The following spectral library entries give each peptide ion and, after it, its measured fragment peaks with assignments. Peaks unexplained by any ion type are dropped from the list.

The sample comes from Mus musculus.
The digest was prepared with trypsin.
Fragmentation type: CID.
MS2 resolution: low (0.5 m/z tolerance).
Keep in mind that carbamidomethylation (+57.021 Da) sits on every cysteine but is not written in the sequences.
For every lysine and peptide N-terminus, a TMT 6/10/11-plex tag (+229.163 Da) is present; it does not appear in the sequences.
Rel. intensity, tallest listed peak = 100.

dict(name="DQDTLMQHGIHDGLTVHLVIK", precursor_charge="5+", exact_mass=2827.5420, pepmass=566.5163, mass=[376.37, 473.28, 489.44, 490.60, 502.79, 541.22, 544.65, 588.33, 590.23, 599.93, 605.11, 632.92, 662.78, 664.60, 676.63, 685.05, 689.31, 690.43, 710.23, 714.30, 747.89, 802.35, 803.52, 995.94], RelativeIntensity=[17, 3, 55, 11, 14, 16, 11, 53, 33, 4, 13, 19, 15, 14, 100, 8, 18, 4, 72, 32, 16, 14, 4, 4], label=["y1", "b2", "y2", "y2 13C", "b11^3", "b12^3", "y13^3", "y3 or b3", "y14^3", "b8^2", "y9^2", "y15^3", "y10^2", "b16^3", "y16^3", "b10^2", "b4", "b4 13C", "b17^3", "y17^3", "b18^3 or y18^3", "b5", "b5 13C", "b16^2"])
P(correct): 99%

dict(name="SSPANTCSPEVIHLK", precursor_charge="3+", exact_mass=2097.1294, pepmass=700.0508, mass=[313.87, 376.24, 377.25, 419.64, 489.29, 490.27, 532.77, 572.12, 576.38, 626.31, 627.32, 656.40, 680.12, 686.23, 687.11, 694.16, 739.28, 740.43, 805.60, 838.37, 862.12, 891.40, 947.26, 948.28, 1034.29, 1035.25, 1260.47, 1359.42, 1472.56], RelativeIntensity=[39, 51, 11, 14, 56, 17, 32, 11, 25, 83, 24, 9, 100, 35, 9, 48, 32, 18, 97, 11, 56, 8, 14, 9, 34, 27, 10, 7, 9], label=["y3^2", "y1", "y1 13C", "y5^2", "y2", "y2 13C", "y7^2", "b4", "y8^2", "y3", "y3 13C", "y9^2", "b11^2", "b5", "b5 13C", "precursor-H2O^3", "y4", "y4 13C", "b13^2", "y5", "b14^2", "y14^2", "b7", "b7 13C", "b8", "b8 13C", "b10", "b11", "b12"])
P(correct): 99%

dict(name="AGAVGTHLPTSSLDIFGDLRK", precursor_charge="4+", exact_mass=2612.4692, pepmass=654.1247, mass=[323.30, 412.37, 468.89, 645.27, 668.23, 686.30, 687.46, 740.57, 769.00, 791.06, 823.30, 839.68, 896.18], RelativeIntensity=[4, 31, 30, 4, 2, 6, 2, 3, 3, 3, 3, 100, 7], label=["y3^2", "b7^2", "b8^2", "y3", "b6-H2O", "b6", "b6 13C", "y11^2", "b14^2", "y12^2", "b7", "y13^2", "y14^2"])
P(correct): 99%

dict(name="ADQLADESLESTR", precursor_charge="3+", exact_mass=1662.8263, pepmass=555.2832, mass=[276.18, 329.38, 363.18, 364.67, 411.36, 486.68, 492.23, 493.20, 530.43, 549.55, 577.96, 586.80, 605.25, 606.33, 651.77, 692.23, 693.30, 694.99, 936.43, 937.50], RelativeIntensity=[11, 15, 28, 28, 7, 19, 63, 10, 43, 100, 92, 20, 15, 5, 35, 15, 8, 25, 7, 4], label=["y2", "b4^2", "y3", "b5^2", "y7^2", "b7^2", "y4", "y4 13C", "b8^2", "precursor-H2O^3", "b9-H2O^2", "b9^2", "y5", "y5 13C", "b10^2", "y6", "y6 13C", "b11^2", "y8", "y8 13C"])
P(correct): 99%